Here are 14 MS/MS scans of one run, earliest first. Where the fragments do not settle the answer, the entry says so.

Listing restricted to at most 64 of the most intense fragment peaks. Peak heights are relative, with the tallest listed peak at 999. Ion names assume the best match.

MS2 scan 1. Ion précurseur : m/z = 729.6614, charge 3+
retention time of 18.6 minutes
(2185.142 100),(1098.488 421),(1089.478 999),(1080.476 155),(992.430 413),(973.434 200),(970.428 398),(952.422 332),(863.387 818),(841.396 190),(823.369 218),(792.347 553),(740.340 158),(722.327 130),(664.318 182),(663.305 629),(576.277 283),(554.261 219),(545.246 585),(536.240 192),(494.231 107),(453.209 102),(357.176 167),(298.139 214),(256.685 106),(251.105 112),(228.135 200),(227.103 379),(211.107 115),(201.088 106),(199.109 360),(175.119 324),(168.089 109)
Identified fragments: nothing assigned
Best hit: no peptide assigned
Precursor neutral mass: 2185.962 Da

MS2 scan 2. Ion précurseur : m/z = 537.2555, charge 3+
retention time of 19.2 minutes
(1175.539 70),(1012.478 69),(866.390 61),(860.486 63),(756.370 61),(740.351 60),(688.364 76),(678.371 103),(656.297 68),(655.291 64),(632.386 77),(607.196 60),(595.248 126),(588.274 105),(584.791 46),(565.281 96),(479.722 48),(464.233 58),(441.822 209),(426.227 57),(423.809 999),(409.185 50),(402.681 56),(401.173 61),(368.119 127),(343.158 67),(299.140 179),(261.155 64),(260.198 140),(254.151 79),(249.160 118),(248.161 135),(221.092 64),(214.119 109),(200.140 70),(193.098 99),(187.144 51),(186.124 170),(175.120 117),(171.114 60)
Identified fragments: nothing assigned
Best hit: no confident match
Precursor neutral mass: 1608.745 Da

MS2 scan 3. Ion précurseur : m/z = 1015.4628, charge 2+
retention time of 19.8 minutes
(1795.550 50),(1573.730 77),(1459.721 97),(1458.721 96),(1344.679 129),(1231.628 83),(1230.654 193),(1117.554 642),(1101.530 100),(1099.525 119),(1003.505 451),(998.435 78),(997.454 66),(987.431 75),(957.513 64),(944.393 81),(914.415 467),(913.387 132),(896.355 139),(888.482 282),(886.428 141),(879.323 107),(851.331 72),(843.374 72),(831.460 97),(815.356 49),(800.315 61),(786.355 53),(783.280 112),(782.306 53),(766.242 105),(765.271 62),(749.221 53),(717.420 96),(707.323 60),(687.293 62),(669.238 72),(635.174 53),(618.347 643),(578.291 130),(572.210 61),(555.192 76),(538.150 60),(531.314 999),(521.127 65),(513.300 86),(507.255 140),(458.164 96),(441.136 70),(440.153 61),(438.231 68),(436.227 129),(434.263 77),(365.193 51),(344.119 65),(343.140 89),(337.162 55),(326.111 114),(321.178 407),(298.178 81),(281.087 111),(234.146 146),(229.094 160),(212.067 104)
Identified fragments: nothing assigned
Best hit: no confident match
Precursor neutral mass: 2028.911 Da

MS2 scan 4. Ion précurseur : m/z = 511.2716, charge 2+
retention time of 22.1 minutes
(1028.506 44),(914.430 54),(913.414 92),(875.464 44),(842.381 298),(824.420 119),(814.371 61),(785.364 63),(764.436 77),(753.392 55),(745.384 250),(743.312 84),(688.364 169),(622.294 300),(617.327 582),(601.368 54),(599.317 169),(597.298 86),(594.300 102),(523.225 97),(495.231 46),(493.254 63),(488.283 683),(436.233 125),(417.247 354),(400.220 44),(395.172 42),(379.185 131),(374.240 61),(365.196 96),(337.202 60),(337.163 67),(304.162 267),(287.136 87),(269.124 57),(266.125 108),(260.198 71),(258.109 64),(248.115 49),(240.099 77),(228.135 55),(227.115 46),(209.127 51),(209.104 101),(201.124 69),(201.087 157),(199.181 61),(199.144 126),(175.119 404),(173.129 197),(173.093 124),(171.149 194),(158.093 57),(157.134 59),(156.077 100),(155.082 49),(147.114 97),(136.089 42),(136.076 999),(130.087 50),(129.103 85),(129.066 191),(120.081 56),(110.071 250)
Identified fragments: 129.103 [y1-H2O], 130.087 [y1-NH3], 136.076 [immonium Y], 147.114 [y1], 240.099 [b2-H2O], 258.109 [b2], 260.198 [y2], 374.240 [y3], 601.368 [y5], 764.436 [y6], 875.464 [y7-NH3]
Best hit: EQYNINIK (confidence 0.80)
Precursor neutral mass: 1020.529 Da

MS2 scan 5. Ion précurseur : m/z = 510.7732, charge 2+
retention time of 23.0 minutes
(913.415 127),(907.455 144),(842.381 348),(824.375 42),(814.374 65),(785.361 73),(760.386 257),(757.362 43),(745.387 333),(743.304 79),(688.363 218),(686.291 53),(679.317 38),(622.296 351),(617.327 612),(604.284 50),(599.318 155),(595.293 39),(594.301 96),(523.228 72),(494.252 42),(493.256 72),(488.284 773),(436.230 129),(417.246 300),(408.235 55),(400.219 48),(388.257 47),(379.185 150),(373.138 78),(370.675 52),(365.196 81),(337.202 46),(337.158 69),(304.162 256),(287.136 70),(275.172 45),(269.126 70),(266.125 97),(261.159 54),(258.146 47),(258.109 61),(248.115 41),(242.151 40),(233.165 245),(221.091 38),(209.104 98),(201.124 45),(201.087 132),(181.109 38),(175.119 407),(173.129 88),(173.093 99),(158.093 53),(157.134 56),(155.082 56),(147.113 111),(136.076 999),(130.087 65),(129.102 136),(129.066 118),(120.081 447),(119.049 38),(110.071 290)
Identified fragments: 120.081 [immonium F], 129.102 [y1-H2O], 130.087 [y1-NH3], 147.113 [y1], 233.165 [a2], 258.146 [y2-NH3], 261.159 [b2], 275.172 [y2], 388.257 [y3], 760.386 [y6], 907.455 [y7]
Best hit: LFDEQLQK (confidence 0.80)
Precursor neutral mass: 1019.532 Da

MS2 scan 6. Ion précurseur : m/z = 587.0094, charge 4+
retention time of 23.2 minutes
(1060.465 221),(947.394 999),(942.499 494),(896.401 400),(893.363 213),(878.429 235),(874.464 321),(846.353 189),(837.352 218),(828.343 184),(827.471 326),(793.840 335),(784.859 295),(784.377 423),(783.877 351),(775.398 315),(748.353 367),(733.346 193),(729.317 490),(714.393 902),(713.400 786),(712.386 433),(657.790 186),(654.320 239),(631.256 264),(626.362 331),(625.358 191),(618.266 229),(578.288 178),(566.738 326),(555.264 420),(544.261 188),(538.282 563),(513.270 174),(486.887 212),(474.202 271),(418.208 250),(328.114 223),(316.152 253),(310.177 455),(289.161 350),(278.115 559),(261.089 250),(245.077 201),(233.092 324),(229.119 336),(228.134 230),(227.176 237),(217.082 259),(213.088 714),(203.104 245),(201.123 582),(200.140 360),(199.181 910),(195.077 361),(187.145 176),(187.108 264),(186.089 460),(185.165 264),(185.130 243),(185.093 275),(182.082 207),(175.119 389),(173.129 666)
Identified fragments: nothing assigned
Best hit: unknown
Precursor neutral mass: 2344.008 Da

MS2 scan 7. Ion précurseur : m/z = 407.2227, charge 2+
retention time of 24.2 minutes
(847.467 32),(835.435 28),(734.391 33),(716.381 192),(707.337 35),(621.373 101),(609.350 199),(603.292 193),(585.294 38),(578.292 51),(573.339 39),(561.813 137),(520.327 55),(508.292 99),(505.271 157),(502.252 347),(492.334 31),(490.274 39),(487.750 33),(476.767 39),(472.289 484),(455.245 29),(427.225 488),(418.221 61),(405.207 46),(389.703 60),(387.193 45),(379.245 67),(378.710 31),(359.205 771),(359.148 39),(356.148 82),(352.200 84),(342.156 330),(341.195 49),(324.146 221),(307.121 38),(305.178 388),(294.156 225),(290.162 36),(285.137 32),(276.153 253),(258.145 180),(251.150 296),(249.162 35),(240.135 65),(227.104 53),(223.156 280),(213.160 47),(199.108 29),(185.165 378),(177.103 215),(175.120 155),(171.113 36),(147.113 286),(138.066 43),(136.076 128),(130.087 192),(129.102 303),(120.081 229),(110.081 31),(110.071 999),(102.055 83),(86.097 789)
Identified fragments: nothing assigned
Best hit: not identified
Precursor neutral mass: 812.431 Da

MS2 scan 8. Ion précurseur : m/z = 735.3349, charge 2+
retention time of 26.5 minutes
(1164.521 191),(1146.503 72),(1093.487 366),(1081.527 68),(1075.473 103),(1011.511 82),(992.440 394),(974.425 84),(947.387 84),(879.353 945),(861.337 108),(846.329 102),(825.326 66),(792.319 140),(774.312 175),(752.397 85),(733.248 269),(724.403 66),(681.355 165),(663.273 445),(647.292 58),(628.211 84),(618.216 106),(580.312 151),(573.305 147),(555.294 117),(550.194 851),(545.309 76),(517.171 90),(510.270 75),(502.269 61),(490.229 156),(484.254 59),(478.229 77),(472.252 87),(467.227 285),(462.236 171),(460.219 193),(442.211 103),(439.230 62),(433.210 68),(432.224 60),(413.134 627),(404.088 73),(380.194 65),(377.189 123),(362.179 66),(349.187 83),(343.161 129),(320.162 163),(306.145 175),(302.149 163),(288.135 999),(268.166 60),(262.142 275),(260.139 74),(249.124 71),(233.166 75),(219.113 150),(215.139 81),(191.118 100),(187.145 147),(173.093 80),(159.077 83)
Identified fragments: nothing assigned
Best hit: not identified
Precursor neutral mass: 1468.655 Da

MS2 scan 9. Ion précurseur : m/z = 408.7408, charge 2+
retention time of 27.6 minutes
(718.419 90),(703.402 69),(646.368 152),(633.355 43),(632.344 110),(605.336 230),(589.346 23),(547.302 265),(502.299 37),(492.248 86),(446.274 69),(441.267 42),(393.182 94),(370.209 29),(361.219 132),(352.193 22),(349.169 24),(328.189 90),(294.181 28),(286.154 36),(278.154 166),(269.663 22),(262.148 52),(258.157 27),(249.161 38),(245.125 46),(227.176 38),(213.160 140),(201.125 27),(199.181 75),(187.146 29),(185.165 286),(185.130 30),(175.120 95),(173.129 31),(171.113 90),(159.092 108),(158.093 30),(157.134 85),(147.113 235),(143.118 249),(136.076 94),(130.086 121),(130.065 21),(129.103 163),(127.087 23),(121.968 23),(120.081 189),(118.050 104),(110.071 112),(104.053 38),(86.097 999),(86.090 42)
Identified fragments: 86.097 [immonium L/I], 143.118 [a2], 158.093 [y1-NH3], 159.092 [immonium W], 171.113 [b2], 175.120 [y1], 185.165 [LV-CO internal], 213.160 [LV internal], 245.125 [y2-NH3], 262.148 [y2], 286.154 [VW internal], 361.219 [y3], 547.302 [y4], 646.368 [y5]
Best hit: GLVWVSR (confidence 0.85)
Precursor neutral mass: 815.467 Da

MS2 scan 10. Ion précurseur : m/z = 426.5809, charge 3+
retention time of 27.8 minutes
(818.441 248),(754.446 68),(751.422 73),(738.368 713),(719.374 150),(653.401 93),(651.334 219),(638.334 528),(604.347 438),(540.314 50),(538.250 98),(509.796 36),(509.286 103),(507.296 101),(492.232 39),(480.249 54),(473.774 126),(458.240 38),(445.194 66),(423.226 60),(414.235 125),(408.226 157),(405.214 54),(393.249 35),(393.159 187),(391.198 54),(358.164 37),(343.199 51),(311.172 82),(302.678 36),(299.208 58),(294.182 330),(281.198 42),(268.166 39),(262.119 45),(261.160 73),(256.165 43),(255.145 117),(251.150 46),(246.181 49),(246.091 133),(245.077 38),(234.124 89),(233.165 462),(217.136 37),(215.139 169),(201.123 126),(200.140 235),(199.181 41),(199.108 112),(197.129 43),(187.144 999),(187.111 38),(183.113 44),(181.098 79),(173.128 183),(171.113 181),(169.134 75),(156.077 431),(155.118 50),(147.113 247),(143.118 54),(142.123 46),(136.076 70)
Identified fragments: nothing assigned
Best hit: none found
Precursor neutral mass: 1276.721 Da

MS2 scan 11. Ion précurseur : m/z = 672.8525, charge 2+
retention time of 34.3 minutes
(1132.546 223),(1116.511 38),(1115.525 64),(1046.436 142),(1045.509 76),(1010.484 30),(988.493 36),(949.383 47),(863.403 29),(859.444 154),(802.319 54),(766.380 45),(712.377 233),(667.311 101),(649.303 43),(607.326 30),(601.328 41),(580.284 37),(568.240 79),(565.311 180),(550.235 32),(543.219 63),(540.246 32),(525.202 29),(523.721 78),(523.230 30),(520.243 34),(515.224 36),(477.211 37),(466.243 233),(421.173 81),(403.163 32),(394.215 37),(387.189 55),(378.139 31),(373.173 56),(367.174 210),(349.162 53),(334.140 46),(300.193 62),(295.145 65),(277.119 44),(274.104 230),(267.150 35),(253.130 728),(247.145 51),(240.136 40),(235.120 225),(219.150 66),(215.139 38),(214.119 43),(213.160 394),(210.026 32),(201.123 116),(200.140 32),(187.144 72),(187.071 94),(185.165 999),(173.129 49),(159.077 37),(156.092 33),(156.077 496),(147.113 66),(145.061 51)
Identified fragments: nothing assigned
Best hit: not identified
Precursor neutral mass: 1343.690 Da

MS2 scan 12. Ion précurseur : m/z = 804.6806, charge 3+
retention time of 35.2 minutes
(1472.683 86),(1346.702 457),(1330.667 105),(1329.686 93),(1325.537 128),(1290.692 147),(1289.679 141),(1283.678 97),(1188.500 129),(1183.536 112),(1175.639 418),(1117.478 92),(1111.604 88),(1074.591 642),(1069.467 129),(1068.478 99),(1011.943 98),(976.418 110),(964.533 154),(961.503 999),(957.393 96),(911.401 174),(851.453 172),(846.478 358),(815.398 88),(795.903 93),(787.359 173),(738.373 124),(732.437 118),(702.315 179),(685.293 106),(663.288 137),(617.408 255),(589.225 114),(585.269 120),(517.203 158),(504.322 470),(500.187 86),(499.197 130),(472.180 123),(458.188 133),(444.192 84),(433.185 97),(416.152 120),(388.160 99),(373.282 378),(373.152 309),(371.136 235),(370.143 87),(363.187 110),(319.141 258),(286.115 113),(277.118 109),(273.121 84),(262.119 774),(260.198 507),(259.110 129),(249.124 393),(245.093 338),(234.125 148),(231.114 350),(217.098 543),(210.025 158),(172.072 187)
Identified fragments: nothing assigned
Best hit: unknown
Precursor neutral mass: 2411.020 Da

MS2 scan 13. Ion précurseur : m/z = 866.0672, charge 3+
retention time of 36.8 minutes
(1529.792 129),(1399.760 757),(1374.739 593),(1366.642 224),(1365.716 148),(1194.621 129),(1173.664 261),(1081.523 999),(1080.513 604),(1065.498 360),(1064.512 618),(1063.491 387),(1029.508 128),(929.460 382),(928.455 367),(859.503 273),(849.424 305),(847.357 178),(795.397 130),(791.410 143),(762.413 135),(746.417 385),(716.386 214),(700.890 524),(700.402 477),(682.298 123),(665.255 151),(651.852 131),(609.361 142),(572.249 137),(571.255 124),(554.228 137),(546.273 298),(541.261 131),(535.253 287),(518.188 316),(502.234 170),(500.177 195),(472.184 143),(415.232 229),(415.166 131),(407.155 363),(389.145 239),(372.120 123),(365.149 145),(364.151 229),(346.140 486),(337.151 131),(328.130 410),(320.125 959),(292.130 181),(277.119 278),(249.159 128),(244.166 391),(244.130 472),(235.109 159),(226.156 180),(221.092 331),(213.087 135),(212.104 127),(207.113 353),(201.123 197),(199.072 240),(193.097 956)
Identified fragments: 193.097 [a2], 221.092 [b2], 609.361 [y5], 651.852 [y11 2+], 746.417 [y6], 849.424 [y14-NH3 2+], 859.503 [y7], 1173.664 [y10], 1399.760 [y12]
Best hit: GYSDDENTWEPESNLIHLTTFK (confidence 0.90)
Precursor neutral mass: 2595.180 Da

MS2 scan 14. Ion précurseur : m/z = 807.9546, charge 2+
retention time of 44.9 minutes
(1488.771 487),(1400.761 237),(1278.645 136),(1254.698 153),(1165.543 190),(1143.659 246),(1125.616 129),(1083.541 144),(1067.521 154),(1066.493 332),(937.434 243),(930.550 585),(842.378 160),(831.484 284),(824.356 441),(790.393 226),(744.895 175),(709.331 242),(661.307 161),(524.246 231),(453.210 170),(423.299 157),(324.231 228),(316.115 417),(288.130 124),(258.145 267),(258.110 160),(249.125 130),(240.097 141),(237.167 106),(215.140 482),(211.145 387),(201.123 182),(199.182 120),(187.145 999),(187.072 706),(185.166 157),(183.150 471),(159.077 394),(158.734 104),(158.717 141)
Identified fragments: 187.145 [a2], 215.140 [b2], 831.484 [y7], 930.550 [y8], 1143.659 [y10], 1254.698 [y11-NH3], 1400.761 [y12]
Best hit: TIEQNVVDTLLELK (confidence 0.70)
Precursor neutral mass: 1613.895 Da

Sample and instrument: Conditions of this sample: organism: Plasmodium falciparum; strain: NF54; extract: streptavidin pull-down of biotinylated proteins; method: nanoLC-MS/MS Orbitrap Exploris 480 DDA positive mode. The peptides result from digestion with trypsin. Fragmentation: HCD.